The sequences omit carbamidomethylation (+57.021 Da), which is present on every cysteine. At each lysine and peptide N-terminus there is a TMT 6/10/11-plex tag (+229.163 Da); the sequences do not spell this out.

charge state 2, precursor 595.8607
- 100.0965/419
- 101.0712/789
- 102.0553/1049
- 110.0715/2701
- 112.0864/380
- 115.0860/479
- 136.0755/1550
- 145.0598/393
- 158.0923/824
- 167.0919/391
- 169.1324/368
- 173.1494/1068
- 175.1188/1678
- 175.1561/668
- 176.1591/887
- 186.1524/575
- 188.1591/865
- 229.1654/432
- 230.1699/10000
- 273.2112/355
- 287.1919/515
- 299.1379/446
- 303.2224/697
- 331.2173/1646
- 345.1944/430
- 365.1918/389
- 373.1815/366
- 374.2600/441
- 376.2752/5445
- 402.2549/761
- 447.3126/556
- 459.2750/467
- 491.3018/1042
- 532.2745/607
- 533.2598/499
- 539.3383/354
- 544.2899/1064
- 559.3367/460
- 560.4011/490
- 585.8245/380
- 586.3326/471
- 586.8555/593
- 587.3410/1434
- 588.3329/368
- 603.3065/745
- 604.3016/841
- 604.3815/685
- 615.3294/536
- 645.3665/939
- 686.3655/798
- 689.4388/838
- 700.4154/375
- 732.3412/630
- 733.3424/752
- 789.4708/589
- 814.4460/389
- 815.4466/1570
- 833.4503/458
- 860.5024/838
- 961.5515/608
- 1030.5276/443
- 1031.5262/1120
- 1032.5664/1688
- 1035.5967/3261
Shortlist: {"TAGQLDK": "confident"}
Chemical formula: C46[13C]8H93N11[15N]2O16 | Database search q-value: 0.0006 | Protein match: Inter-alpha-trypsin inhibitor heavy chain 4 (ITIH4, A0A8C0M760) | Protein positions: 294-300 | Protein's organism: Canis lupus
Annotated peaks:
  376.2752 y1 +K
  491.3018 y2 +D
  604.3815 y3 +L
  789.4708 y5 +GQ
  860.5024 y6 +A
  331.2173 b1 +T
  402.2549 b2 +A
  459.2750 b3 +G
  700.4154 b5 +QL
  815.4466 b6 +D
  303.2224 a1
  374.2600 a2
  586.8555 precursor-H2O²⁺
  101.0712 imm Q
  230.1699 intact tag

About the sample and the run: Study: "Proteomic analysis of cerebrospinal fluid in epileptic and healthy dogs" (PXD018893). Origin (species): Canis lupus familiaris. Conditions of this sample: material: cerebrospinal fluid. The proteins had been digested by trypsin. Instrument for these spectra: Q Exactive Plus.